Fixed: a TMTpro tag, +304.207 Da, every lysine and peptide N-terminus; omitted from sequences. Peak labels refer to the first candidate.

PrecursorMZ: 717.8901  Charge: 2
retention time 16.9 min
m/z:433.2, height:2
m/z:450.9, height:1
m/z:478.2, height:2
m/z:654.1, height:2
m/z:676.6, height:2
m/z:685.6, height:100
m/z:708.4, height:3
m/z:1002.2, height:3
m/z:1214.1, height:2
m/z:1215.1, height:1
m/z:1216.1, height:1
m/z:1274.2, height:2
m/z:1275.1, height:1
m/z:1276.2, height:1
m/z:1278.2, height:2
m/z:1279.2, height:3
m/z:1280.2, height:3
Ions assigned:
ion	m/z
y6	1002.2
Putative peptide: QSSM(ox)TEK [0.90]
PTMs: oxidation on M4
Chemical formula: C47[13C]14H105N11[15N]4O21S
Calculated mass: 1433.7681 Da
Mass error: -1.7 ppm
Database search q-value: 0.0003
Residues whose order the peaks leave open: S2-K7

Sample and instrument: Species: Bacillus phage SPO1. Recorded for this sample: material: phage-infected cell lysate; extract: soluble protein after heat treatment (PISA); multiplexed conditions: buffer control, 3′3′-cGAMP 200 µM, 3′3′-cGG 200 µM; heat gradient 48–58 °C. Cleavage enzyme: trypsin. MS instrument: Orbitrap Eclipse | fragmentation: CID. Fragments were measured at unit resolution, so match them within 0.5 m/z.